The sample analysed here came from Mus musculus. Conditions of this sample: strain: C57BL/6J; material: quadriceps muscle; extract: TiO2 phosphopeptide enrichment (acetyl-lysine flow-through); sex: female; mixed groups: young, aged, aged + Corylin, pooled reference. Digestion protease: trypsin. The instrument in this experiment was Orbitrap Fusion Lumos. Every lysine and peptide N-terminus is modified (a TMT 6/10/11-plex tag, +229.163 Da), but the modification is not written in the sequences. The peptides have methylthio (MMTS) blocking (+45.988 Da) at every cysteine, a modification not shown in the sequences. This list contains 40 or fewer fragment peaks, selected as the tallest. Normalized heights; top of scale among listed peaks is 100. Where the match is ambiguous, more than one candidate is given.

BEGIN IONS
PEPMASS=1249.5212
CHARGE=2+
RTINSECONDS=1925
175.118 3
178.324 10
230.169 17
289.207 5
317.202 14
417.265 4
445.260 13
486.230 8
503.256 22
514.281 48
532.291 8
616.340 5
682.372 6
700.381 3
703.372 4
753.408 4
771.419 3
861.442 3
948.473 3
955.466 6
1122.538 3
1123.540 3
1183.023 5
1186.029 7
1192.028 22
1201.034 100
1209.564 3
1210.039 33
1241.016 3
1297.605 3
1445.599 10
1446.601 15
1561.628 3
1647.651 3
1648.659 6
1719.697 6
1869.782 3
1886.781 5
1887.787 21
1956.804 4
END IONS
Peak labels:
* 175.118 = y1
* 503.256 = y5
* 616.340 = y6
* 703.372 = y7
* 861.442 = y9
* 948.473 = y10
* 1122.538 = y12
* 1209.564 = y13
* 1445.599 = y15
* 1647.651 = y17
* 1886.781 = y20
* 317.202 = b1
* 445.260 = b2
* 486.230 = y5-NH3
* 514.281 = b3-H3PO4
* 682.372 = b5-H3PO4
* 753.408 = b6-H3PO4
* 955.466 = b8-H3PO4
* 289.207 = a1
* 417.265 = a2
* 1241.016 = p-NH3^2
* 230.169 = cleaved tag
* 1123.540 = y12 13C
* 1446.601 = y15 13C
Sequence: SQS(+79.97)PAASDCSSSSSSASLPSSGR
Chance of being right: 0.80
Lower-ranked matches: SQSPAAS(+79.97)DCSSSSSSASLPSSGR (0.15)
Source protein: BAG family molecular chaperone regulator 3 (Bag3, Q9JLV1) | Protein positions: 177-199 | Taxon: Mus musculus